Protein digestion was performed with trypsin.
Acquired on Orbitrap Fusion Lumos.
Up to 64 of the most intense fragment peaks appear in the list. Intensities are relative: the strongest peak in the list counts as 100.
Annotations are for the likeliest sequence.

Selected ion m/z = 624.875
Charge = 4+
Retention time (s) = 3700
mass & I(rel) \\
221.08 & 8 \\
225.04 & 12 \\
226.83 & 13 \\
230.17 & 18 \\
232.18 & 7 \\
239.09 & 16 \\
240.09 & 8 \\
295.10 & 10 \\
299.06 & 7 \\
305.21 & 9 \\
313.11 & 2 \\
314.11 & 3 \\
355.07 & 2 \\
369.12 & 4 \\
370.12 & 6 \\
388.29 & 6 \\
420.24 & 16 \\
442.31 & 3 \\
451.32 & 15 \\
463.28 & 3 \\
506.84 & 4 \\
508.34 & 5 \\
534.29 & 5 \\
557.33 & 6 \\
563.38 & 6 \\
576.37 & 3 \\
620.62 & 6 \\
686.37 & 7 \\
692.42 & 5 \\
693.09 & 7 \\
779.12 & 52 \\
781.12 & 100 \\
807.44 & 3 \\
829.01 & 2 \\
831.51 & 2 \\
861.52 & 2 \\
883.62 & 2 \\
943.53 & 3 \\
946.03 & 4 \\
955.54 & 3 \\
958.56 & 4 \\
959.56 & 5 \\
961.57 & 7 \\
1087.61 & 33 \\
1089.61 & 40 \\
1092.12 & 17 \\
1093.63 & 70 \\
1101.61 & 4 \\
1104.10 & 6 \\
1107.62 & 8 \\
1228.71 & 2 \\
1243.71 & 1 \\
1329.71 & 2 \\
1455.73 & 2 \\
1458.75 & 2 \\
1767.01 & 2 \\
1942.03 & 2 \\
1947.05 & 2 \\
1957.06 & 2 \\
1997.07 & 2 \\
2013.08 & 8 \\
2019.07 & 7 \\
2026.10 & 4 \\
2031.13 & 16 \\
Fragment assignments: 451.32 is y1 +K[TMTpro], 883.62 is y2 +K[TMTpro], 442.31 is y2 2+, 506.84 is y3 2+ +E, 563.38 is y4 2+ +L, 692.42 is y6 2+ +EE, 693.09 is y9 3+ +NFK[TMTpro], 420.24 is b1 +[TMTpro]-D, 534.29 is b2 +N, 557.33 is b4 2+ +FK[TMTpro], 686.37 is b6 2+ +EE, 807.44 is b8 2+ +LE, 620.62 is parent-NH3 4+, 305.21 is cleaved tag
Likeliest peptide: [TMTpro]-DNFK[TMTpro]EELEK[TMTpro]K[TMTpro]
Chance of being right: 0.90
Other possibilities: none
PTMs: a TMTpro tag on the N-terminus, a TMTpro tag on K4, a TMTpro tag on K9 and a TMTpro tag on K10; Formula: C88[13C]28H190N18[15N]8O32; Calculated mass: 2495.4742 Da; Share of listed intensity explained: 15%; Backbone bonds with an ion: 7 of 9; Measured neutral mass: 2495.471 Da